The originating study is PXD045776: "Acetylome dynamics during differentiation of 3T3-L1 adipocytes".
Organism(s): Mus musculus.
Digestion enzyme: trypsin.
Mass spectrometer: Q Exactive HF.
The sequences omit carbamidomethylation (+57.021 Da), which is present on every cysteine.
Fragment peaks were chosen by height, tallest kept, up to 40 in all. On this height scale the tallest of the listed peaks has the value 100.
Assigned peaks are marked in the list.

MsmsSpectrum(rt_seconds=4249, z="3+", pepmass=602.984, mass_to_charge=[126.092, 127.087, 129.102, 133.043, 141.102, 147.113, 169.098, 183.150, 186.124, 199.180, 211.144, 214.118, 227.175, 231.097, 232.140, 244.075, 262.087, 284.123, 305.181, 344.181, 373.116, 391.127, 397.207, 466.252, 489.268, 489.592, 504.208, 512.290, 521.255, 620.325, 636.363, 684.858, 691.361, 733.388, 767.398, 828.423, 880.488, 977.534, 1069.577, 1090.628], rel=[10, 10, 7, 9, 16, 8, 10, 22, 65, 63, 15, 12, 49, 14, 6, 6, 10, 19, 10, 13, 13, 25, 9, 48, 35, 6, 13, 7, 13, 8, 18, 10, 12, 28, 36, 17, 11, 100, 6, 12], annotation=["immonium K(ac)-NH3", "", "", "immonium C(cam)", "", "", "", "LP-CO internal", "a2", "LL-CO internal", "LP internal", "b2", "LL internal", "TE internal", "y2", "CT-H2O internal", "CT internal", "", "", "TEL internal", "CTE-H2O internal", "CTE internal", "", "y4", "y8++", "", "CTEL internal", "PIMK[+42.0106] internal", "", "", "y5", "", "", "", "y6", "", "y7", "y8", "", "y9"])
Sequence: NVCTELLPIMK[+42.0106]PHGR, probability 99%
PTMs: acetylation on K11; Chemical formula: C78H131N23O22S2; Species: Mus musculus; Measured neutral mass: 1805.930 Da; Residues whose order the peaks leave open: N1-V2, C3-L6, P12-H13, G14-R15